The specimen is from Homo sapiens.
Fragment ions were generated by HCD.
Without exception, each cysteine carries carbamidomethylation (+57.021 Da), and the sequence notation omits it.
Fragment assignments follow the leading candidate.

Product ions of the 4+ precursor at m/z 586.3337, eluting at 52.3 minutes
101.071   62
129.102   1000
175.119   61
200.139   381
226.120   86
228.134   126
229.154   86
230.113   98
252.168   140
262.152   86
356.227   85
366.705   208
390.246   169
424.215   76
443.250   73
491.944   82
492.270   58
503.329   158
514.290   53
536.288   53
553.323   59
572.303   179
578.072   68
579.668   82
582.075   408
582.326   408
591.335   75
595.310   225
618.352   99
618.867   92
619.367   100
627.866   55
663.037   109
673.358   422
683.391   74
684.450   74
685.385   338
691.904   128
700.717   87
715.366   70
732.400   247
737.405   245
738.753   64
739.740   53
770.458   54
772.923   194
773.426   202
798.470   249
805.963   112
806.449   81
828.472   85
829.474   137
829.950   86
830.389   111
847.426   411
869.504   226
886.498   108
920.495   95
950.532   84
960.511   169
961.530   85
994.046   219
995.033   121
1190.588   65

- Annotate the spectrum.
  m/z 175.119: y(1)
m/z 262.152: y(2)
m/z 390.246: y(3)
m/z 503.329: y(4)
m/z 252.168: y(4)++
m/z 618.352: y(5)
m/z 732.400: y(6)
m/z 366.705: y(6)++
m/z 847.426: y(7)
m/z 424.215: y(7)++
m/z 960.511: y(8)
m/z 595.310: y(10)++
m/z 673.358: y(12)++
m/z 737.405: y(13)++
m/z 491.944: y(13)+++
m/z 772.923: y(14)++
m/z 829.474: y(15)++
m/z 553.323: y(15)+++
m/z 950.532: y(17)++
m/z 994.046: y(18)++
m/z 663.037: y(18)+++
m/z 700.717: y(19)+++
m/z 738.753: y(20)+++
m/z 356.227: b(3)
m/z 572.303: b(5)
m/z 685.385: b(6)
m/z 798.470: b(7)
m/z 869.504: b(8)
m/z 627.866: b(12)++
m/z 691.904: b(13)++
m/z 805.963: b(15)++
m/z 920.495: b(17)++
m/z 715.366: y(6)-NH3
m/z 830.389: y(7)-NH3
m/z 226.120: b(2)-NH3
m/z 618.867: b(12)-H2O++
m/z 619.367: b(12)-NH3++
m/z 683.391: b(13)-NH3++
m/z 582.075: parent-NH3++++
m/z 200.139: internal AK
m/z 228.134: internal NI
m/z 230.113: internal TQ
m/z 443.250: internal ISEI
m/z 101.071: Q immonium
m/z 582.326: parent-NH3++++ isotope
m/z 773.426: y(14)++ isotope

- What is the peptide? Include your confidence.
  KNISEIIAKGVTQIDNDLKSR 0.99